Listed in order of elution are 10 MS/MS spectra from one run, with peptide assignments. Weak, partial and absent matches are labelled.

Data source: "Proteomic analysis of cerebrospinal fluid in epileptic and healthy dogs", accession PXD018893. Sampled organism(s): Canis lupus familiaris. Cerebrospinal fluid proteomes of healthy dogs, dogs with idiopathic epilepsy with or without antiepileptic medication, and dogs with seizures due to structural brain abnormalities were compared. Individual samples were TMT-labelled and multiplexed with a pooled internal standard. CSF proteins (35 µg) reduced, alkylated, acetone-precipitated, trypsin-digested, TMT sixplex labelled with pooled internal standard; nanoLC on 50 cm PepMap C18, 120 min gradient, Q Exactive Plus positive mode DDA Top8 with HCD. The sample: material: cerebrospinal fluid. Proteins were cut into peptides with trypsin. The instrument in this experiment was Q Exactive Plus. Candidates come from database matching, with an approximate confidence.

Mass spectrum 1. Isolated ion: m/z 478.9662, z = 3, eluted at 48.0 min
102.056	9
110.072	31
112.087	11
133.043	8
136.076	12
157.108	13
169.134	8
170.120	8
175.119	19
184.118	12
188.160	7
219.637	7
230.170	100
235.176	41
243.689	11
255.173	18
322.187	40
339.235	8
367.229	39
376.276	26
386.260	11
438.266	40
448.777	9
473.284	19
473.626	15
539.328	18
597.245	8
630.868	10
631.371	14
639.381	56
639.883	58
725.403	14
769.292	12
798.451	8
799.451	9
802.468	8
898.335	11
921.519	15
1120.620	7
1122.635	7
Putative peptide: RK[+229.1629]PVGEYK[+229.1629] [0.99]
Molecular formula: C60[13C]8H113N15[15N]2O16
Order not shown by the fragments: P3-V4, G5-E6
Explained peaks: Imm-E (102.056); Imm-R-NH3 (112.087); Imm-Y (136.076); tag ion (230.170); y1 (376.276); b6 2+ (448.777); precursor-NH3 3+ (473.284); y7-NH3 2+ (631.371); y7 2+ (639.883); y4 (725.403); y6 (921.519)

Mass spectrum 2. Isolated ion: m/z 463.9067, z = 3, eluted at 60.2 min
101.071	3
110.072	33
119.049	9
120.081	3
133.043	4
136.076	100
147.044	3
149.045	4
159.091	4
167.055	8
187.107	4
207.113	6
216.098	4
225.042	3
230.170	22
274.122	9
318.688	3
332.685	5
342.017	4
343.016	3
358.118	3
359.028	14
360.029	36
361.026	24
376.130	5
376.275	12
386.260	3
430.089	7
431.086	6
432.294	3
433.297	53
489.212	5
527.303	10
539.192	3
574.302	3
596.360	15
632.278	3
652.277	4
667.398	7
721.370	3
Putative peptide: IC[+57.0215]SQYAAYGK[+229.1629] [0.99]
Molecular formula: C59[13C]4H97N14[15N]O18S
Order not shown by the fragments: I1-C2, S3-Q4
Explained peaks: Imm-Q (101.071); Imm-C(cam) (133.043); Imm-Y (136.076); int(SQ) (216.098); tag ion (230.170); b2 (274.122); int(C[+57.0215]SQ-H2O) (358.118); int(C[+57.0215]SQ) (376.130); y1 (376.275); y2 (433.297); b4 (489.212); int(C[+57.0215]SQY) (539.192); y3 (596.360); b5 (652.277); y4 (667.398)

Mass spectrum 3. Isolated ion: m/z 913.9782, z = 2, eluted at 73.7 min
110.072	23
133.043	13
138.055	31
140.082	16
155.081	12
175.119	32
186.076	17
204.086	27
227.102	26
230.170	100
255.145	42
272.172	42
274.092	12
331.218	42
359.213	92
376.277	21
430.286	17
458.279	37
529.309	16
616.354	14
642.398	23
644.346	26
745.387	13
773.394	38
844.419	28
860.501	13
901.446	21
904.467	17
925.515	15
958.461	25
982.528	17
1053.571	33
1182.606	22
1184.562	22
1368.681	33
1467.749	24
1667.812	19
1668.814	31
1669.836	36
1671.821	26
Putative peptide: [+229.1629]-EVGEEAGGPELTGVPR at M+1 [0.99]
Molecular formula: C75[13C]4H129N20[15N]O28
Order not shown by the fragments: G3-E4, P9-E10, T12-V14
Explained peaks: int(GP) (155.081); y1 (175.119); int(PE) (227.102); tag ion (230.170); y2-NH3 (255.145); y2 (272.172); a1 (331.218); b1 (359.213); a2 (430.286); b2 (458.279); y5 (529.309); a4 (616.354); y6 (642.398); b4 (644.346); b5 (773.394); b6 (844.419); b7 (901.446); precursor-H2O 2+ (904.467); y9 (925.515); b8 (958.461); y10 (982.528); y11 (1053.571); y12 (1182.606); b10 (1184.562); y14 (1368.681); y15 (1467.749)

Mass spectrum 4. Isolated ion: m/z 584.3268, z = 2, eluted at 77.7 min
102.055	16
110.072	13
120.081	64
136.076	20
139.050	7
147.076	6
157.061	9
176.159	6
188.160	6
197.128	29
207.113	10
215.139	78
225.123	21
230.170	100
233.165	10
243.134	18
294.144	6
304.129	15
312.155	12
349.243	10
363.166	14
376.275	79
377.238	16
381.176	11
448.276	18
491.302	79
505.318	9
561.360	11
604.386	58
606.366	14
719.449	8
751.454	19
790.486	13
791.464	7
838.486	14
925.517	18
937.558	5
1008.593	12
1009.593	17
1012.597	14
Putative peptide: ELSSFIDK[+229.1629] [0.99]
Molecular formula: C50[13C]4H87N10[15N]O17
Order not shown by the fragments: E1-L2
Explained peaks: a1 (102.055); Imm-F (120.081); a2 (215.139); b2-H2O (225.123); tag ion (230.170); b2 (243.134); b3-H2O (312.155); y1 (376.275); y2 (491.302); y3 (604.386); y4 (751.454); y5 (838.486); y6 (925.517)

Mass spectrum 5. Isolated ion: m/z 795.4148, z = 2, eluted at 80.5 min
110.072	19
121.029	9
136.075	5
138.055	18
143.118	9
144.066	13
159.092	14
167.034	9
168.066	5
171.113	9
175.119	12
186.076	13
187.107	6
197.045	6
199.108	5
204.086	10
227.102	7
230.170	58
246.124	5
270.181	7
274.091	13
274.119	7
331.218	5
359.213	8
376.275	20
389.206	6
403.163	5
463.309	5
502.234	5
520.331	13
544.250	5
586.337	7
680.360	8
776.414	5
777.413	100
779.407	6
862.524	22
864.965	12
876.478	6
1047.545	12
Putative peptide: GLVSWGNVPC[+57.0215]GSK[+229.1629] [0.90]
Molecular formula: C67[13C]4H113N18[15N]O20S
Order not shown by the fragments: G1-L2, S4-W5, G6-N7
Explained peaks: a2 (143.118); Imm-W (159.092); b2 (171.113); tag ion (230.170); b3 (270.181); y1 (376.275); y2 (463.309); y3 (520.331); y4 (680.360); y5 (777.413); y6 (876.478); y8 (1047.545)

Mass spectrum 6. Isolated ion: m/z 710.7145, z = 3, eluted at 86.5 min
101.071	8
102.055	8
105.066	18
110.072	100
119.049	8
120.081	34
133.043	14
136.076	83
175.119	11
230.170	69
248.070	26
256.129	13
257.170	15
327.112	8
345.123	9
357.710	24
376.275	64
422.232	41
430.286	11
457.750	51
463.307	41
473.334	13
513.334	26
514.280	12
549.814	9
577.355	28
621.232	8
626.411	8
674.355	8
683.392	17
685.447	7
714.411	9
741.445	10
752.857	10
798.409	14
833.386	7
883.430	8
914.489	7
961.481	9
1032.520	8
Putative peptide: [+229.1629]-TVFHEALAC[+57.0215]MDLHK[+229.1629] [0.99]
Molecular formula: C89[13C]8H154N22[15N]2O25S2
Order not shown by the fragments: T1-V2, L7-A8, C9-M10
Explained peaks: Imm-E (102.055); Imm-H (110.072); Imm-F (120.081); Imm-C(cam) (133.043); tag ion (230.170); y2 2+ (257.170); b4 2+ (357.710); y1 (376.275); b5 2+ (422.232); b2 (430.286); b6 2+ (457.750); y2 (513.334); b8 2+ (549.814); b3 (577.355); b4 (714.411); y4 (741.445); b11 2+ (752.857); b6 (914.489); y6 (1032.520)

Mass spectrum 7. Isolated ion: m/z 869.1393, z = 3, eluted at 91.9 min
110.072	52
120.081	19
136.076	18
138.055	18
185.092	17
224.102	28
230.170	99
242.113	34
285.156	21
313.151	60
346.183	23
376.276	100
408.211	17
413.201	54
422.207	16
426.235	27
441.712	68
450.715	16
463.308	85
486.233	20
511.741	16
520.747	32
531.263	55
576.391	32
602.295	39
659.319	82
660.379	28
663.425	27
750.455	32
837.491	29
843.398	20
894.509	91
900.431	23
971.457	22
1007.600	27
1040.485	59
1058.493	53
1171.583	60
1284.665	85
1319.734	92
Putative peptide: [+229.1629]-EGDAGPSGASLLPSGALGSSSLSK[+229.1629] at M+2 [0.99]
Molecular formula: C105[13C]8H189N27[15N]2O40
Order not shown by the fragments: E1-D3, P6-S7, P13-A16
Explained peaks: int(PS) (185.092); int(GPS-H2O) (224.102); tag ion (230.170); int(GPS) (242.113); int(AGPS) (313.151); y1 (376.276); int(PSGAL) (426.235); y2 (463.308); b3 (531.263); y3 (576.391); b4 (602.295); b5 (659.319); y12 2+ (660.379); y4 (663.425); y5 (750.455); y6 (837.491); b7 (843.398); y7 (894.509); b8 (900.431); b9 (971.457); y8 (1007.600); b10-H2O (1040.485); b10 (1058.493); b11 (1171.583); b12 (1284.665); y12 (1319.734)

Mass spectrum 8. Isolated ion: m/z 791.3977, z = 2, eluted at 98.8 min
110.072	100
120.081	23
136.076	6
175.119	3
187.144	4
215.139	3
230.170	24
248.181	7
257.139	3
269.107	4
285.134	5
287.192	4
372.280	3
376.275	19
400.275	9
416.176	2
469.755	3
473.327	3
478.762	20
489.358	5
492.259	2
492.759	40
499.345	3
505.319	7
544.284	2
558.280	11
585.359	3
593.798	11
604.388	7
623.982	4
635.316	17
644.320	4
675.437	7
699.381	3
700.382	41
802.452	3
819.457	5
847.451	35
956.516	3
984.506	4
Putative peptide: [+229.1629]-GLGQDFHMATLY [0.99]
Molecular formula: C69[13C]4H109N16[15N]O20S
Order not shown by the fragments: G3-Q4, L11-Y12
Explained peaks: Imm-H (110.072); Imm-F (120.081); Imm-Y (136.076); int(TL-CO) (187.144); int(TL) (215.139); tag ion (230.170); int(FH-CO) (257.139); int(HM) (269.107); int(FH) (285.134); b1 (287.192); a2 (372.280); b2 (400.275); int(FHM) (416.176); b7 2+ (492.759); b8 2+ (558.280); b4 (585.359); b9 2+ (593.798); b10-H2O 2+ (635.316); b10 2+ (644.320); b5 (700.382); a6 (819.457); b6 (847.451); a7 (956.516); b7 (984.506)

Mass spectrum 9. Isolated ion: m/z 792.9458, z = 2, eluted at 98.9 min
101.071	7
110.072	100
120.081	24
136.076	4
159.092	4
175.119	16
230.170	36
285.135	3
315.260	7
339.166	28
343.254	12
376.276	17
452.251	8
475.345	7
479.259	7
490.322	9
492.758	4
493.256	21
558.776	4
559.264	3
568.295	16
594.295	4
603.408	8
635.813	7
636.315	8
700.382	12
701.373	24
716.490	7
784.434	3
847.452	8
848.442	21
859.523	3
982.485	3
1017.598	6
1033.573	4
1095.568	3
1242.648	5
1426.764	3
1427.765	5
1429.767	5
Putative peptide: [+229.1629]-LFLLWDQQHR [0.99]
Molecular formula: C72[13C]4H114N19[15N]O17
Order not shown by the fragments: W5-D6, Q7-H9
Explained peaks: Imm-Q (101.071); Imm-H (110.072); Imm-F (120.081); Imm-W (159.092); y1 (175.119); tag ion (230.170); a1 (315.260); b1 (343.254); b2 (490.322); y4 (568.295); b3 (603.408); b4 (716.490); precursor-NH3 2+ (784.434); y7 (982.485); b6 (1017.598); y8 (1095.568); y9 (1242.648)

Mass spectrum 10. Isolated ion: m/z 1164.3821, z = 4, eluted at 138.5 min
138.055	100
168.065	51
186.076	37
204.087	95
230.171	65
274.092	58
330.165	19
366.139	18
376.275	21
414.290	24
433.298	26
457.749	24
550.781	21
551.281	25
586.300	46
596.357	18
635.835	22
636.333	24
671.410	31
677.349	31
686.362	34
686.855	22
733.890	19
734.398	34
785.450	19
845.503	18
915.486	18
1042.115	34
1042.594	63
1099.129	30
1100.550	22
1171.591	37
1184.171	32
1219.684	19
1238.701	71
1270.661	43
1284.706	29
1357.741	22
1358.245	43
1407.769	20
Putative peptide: [+229.1629]-AIWANEADAVTLDAGLVFEAGLNPYN[+0.9840]LK[+229.1629]PVVAEFYGK[+229.1629] [0.60] / [+229.1629]-AIWANEADAVTLDAGLVFEAGLN[+0.9840]PYNLK[+229.1629]PVVAEFYGK[+229.1629] [0.10] / [+229.1629]-AIWANEADAVTLDAGLVFEAGLNPYNLK[+229.1629]PVVAEFYGK[+229.1629] at M+1 [0.05] / other [0.25]
Explained peaks for the first candidate: tag ion (230.171); int(TLD) (330.165); y1 (376.275); b2 (414.290); y2 (433.298); y3 (596.357); b4 (671.410); b5 (785.450); y7 (1042.594); b8 (1100.550); b9 (1171.591); y9 (1238.701); b10 (1270.661); y19 2+ (1284.706); y20 2+ (1358.245); y21 2+ (1407.769)